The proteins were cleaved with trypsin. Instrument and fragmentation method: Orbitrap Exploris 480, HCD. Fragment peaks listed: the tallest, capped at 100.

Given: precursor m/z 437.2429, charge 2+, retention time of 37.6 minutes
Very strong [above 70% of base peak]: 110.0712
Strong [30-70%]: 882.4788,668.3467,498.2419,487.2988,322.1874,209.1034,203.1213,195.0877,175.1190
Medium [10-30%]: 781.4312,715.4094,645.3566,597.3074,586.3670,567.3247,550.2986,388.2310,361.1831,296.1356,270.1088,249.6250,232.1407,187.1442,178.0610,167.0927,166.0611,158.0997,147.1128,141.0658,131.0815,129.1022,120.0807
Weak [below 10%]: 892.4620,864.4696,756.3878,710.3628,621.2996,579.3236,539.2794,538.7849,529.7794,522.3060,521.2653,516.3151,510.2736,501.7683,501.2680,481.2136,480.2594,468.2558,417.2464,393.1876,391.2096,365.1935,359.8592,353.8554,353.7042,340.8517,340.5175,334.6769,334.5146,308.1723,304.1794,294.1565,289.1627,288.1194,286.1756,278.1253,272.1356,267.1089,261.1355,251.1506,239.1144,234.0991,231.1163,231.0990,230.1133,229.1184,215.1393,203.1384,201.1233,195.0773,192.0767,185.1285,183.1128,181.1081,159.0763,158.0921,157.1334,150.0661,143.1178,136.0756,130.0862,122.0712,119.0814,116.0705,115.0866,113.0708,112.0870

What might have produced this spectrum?
GTEVVVNR, very strong, 99%

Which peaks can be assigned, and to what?
175.1190 [y1], 289.1627 [y2], 388.2310 [y3], 487.2988 [y4], 586.3670 [y5], 715.4094 [y6], 159.0763 [b2], 288.1194 [b3], 158.0921 [y1-NH3], 272.1356 [y2-NH3], 141.0658 [b2-H2O], 270.1088 [b3-H2O], 131.0815 [a2], 112.0870 [immonium R-NH3]

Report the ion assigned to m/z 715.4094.
The peak at m/z 715.4094 belongs to y6, i.e. the last 6 residues (EVVVNR), charge 1+.

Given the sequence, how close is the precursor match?
The m/z calculates to 437.2431, so the error is -0.4 ppm.